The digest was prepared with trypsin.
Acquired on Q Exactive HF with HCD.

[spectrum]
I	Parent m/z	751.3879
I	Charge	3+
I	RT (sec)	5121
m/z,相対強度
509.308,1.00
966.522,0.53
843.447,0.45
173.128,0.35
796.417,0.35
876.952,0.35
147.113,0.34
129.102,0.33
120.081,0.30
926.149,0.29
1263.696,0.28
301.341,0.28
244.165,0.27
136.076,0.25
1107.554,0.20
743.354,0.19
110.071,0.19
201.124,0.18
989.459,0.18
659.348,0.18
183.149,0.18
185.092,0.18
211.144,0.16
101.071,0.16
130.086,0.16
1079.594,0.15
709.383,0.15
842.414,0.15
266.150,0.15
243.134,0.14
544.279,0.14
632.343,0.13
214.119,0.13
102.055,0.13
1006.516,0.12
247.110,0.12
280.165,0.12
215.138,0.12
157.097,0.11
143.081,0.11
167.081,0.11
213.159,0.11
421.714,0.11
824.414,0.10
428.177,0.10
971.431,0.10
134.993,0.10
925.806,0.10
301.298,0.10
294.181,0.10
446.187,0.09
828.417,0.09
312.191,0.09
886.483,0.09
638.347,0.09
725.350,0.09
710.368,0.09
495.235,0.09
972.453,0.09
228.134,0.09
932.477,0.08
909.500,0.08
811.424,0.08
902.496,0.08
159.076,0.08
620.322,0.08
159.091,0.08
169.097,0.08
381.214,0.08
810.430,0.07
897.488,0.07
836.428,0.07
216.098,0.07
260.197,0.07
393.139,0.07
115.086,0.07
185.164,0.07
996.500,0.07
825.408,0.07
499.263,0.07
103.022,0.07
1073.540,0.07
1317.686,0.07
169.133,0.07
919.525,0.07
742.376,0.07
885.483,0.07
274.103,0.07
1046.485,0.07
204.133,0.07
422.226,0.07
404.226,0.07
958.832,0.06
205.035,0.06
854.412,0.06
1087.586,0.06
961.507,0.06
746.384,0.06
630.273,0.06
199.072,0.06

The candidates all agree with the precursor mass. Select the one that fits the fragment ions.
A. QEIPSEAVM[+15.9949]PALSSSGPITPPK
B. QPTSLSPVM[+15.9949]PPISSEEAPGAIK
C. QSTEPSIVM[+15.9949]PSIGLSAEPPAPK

Option C. Totals of matched b and y ions: 3 for A, 3 for B and 17 for C.

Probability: 99%
Peak annotations: 101.071 is a1+ | 102.055 is E immonium | 129.102 is y1-H2O+ | 130.086 is y1-NH3+ | 147.113 is y1+ | 199.072 is b2-NH3+ | 216.098 is b2+ | 244.165 is y2+ | 266.150 is internal-PPA | 428.177 is b4-H2O+ | 446.187 is b4+ | 509.308 is y5+ | 544.279 is internal-PSIVM[+15.9949] | 630.273 is b6+ | 632.343 is y13++ | 638.347 is y6+ | 709.383 is y7+ | 725.350 is b7-H2O+ | 743.354 is b7+ | 746.384 is y15-H2O++ | 796.417 is y8+ | 824.414 is b8-H2O+ | 825.408 is b8-NH3+ | 842.414 is b8+ | 909.500 is y9+ | 966.522 is y10+ | 971.431 is b9-H2O+ | 989.459 is b9+ | 1079.594 is y11+ | 1263.696 is y13+
Probable second peptide in the scan: LAPITYPQGLAMAR (2+), giving 843.447 is y8+ | 1006.516 is y9+ | 1107.554 is y10+ | 1317.686 is y12+